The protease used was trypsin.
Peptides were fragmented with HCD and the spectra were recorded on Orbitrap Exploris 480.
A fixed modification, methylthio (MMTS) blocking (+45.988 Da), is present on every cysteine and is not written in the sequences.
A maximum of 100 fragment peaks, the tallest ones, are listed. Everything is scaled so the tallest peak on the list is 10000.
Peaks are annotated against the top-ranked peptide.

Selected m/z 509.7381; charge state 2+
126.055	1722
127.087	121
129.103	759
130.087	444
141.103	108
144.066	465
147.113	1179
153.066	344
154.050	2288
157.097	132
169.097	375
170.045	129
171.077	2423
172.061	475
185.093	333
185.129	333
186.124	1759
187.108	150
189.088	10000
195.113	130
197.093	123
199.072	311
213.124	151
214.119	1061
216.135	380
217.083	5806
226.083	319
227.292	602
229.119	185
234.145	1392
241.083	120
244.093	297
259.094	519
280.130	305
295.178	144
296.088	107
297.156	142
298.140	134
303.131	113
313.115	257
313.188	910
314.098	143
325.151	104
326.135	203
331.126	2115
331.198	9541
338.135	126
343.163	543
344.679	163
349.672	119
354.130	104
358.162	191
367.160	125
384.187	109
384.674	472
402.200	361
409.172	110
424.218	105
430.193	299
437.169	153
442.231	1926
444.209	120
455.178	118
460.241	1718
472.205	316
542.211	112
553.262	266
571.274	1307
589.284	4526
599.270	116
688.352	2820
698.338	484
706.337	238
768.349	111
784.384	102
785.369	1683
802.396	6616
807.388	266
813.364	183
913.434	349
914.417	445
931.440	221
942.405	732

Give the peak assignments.
147.11 -> y1 +K | 234.15 -> y2 +S | 331.20 -> y3 +P | 460.24 -> y4 +E | 589.28 -> y5 +E | 688.35 -> y6 +V | 344.68 -> y6²⁺ | 802.40 -> y7 +N | 931.44 -> y8 +E | 217.08 -> b2 +SE | 331.13 -> b3 +N | 430.19 -> b4 +V | 129.10 -> y1-H2O | 130.09 -> y1-NH3 | 216.14 -> y2-H2O | 313.19 -> y3-H2O | 442.23 -> y4-H2O | 571.27 -> y5-H2O | 784.38 -> y7-H2O | 785.37 -> y7-NH3 | 913.43 -> y8-H2O | 914.42 -> y8-NH3 | 199.07 -> b2-H2O | 313.12 -> b3-H2O | 314.10 -> b3-NH3 | 542.21 -> b5-NH3 | 189.09 -> a2 | 303.13 -> a3 | 402.20 -> a4 | 157.10 -> int PS-CO | 185.09 -> int PS | 186.12 -> int NV-CO | 214.12 -> int NV | 226.08 -> int EN-H2O | 229.12 -> int VE | 241.08 -> int EE-H2O | 244.09 -> int EN | 259.09 -> int EE | 325.15 -> int ENV-H2O | 343.16 -> int ENV | 358.16 -> int VEE | 472.21 -> int ENVE

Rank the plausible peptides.
SENVEEPSK
Posterior probability: 0.99